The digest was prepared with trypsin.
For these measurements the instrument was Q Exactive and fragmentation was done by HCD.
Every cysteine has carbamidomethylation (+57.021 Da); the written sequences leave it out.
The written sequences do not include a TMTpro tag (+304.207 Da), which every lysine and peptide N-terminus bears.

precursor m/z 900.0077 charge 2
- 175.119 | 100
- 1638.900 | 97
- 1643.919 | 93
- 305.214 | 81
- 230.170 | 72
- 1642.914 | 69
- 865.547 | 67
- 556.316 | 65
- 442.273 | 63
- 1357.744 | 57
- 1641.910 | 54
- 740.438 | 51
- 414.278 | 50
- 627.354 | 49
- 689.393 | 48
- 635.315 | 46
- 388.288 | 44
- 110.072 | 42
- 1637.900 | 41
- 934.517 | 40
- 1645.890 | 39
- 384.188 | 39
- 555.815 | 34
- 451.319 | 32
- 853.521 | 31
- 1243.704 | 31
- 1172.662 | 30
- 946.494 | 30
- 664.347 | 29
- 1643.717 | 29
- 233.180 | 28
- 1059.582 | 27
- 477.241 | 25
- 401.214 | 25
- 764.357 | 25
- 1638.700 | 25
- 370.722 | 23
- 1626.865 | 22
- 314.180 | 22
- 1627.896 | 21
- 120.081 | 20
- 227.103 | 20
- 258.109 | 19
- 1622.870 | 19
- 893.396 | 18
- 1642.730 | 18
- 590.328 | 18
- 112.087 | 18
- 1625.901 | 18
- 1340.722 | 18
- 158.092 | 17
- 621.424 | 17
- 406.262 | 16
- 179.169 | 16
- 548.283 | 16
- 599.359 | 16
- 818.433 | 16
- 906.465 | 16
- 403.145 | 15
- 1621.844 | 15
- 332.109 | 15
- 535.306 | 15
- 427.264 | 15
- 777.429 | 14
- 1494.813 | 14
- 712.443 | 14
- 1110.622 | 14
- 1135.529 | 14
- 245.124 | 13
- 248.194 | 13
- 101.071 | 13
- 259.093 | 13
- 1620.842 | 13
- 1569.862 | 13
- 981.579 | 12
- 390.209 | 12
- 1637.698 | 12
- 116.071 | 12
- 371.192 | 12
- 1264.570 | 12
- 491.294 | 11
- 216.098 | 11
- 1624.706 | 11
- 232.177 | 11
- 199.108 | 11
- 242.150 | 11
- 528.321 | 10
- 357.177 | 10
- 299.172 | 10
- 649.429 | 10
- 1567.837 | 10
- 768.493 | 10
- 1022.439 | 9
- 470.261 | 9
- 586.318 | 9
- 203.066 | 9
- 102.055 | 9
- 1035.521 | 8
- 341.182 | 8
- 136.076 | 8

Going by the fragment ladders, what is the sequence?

Precursor at m/z 900.0077 and 2+, hence neutral mass 1798.001 Da.

y ladder, read from the C-terminal end, beginning with water plus a proton (19.018):
y1 175.119: +156.101 = R
y3 390.209: +215.090 = a gap that could be N + T, or Q + S
y4 477.241: +87.032 = S
y5 590.328: +113.087 = L/I
y6 689.393: +99.065 = V
y7 818.433: +129.040 = E
y8 946.494: +128.061 = Q
y9 1059.582: +113.088 = L/I
y10 1172.662: +113.080 = L/I
y11 1243.704: +71.042 = A
y12 1357.744: +114.040 = N
MH+ - last y ion: 441.26 = H with the terminal +304.21

b-ion ladder, read starting at the N-terminus, from a single proton (1.007):
b1 442.273: +441.266 = H with the terminal +304.21
b2 556.316: +114.043 = N
b3 627.354: +71.038 = A
b4 740.438: +113.084 = L/I
b5 853.521: +113.083 = L/I
b6 981.579: +128.058 = Q
b7 1110.622: +129.043 = E

From these steps alone: HNALLQEVLS[215.090]R. Each L may be isoleucine.

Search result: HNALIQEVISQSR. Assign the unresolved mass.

- QS: calculated 215.091, observed 215.090
Total: 1798.002 Da calculated, 1798.001 Da from the precursor.

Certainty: high
Peak labels: 175.119 y1 | 305.214 cleaved tag | 556.316 b2 | 442.273 b1 | 1357.744 y12 | 740.438 b4 | 414.278 a1 | 627.354 b3 | 689.393 y6 | 110.072 imm(H) | 555.815 b7++ | 853.521 b5 | 1243.704 y11 | 1172.662 y10 | 946.494 y8 | 1059.582 y9 | 477.241 y4 | 590.328 y5 | 112.087 imm(R-NH3) | 1340.722 y12-NH3 | 158.092 y1-NH3 | 599.359 a3 | 818.433 y7 | 712.443 a4 | 1110.622 b7 | 245.124 y2-NH3 | 101.071 imm(Q) | 981.579 b6 | 390.209 y3 | 371.192 internal IQE | 491.294 b6++ | 528.321 a2 | 357.177 internal QEV | 299.172 internal NAL | 470.261 internal IQEV | 102.055 imm(E)
Further peaks fit a co-eluting peptide: TEELEEESFPER/2 at m/z 899.94, with 401.214 y3 | 535.306 b2 | 548.283 y4 | 635.315 y5 | 664.347 b3 | 764.357 y6 | 777.429 b4 | 893.396 y7 | 1022.439 y8 | 1035.521 b6 | 1135.529 y9 | 1264.570 y10